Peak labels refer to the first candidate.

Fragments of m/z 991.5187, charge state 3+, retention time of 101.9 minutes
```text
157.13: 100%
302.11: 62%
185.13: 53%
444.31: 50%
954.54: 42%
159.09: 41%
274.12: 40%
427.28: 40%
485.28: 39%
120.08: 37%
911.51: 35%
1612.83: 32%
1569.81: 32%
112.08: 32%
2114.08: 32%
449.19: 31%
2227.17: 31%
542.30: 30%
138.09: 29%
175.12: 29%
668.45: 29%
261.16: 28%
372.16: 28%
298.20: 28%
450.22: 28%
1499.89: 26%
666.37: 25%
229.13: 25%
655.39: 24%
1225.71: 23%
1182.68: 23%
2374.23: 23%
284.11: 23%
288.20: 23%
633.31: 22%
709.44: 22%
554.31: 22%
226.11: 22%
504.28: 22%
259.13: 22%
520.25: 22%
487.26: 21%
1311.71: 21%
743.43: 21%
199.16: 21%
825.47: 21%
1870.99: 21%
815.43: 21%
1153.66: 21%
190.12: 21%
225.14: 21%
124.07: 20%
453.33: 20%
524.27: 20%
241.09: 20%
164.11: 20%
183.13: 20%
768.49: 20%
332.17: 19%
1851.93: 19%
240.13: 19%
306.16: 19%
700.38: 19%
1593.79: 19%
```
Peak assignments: y1 +R (175.12), y2 +L (288.20), y3 +R (444.31), y14++ (815.43), y16 +QI (1870.99), y18 +NE (2114.08), y19 +L (2227.17), y20 +F (2374.23), b2 +AL (185.13), y3-NH3 (427.28), y4-NH3 (542.30), y5-NH3 (655.39), y6-NH3 (768.49), y8-NH3 (954.54), y10-H2O (1153.66), y11-NH3 (1225.71), y14-NH3 (1612.83), a2 (157.13), internal DWF (449.19), Imm-F (120.08), Imm-W (159.09)
Matches:
1. ALIDWFLNEQIEEEATVGEIIDRLR: 90%
Molecular formula: C133H210N34O43
Matched intensity: 40%
Residues whose order the peaks leave open: A1-L2, I3-W5, N8-E9, Q10-I11, E12-D22

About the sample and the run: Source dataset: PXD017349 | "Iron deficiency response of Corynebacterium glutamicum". The sample was prepared from Corynebacterium glutamicum ATCC 13032. Recorded for this sample: strain: ATCC 13032; genotype: wild type; material: cells; medium: glucose minimal medium; time: late exponential phase; treatment: regular iron; dose: 36 µM iron. For digestion, trypsin was used. MS/MS acquired on TripleTOF 6600.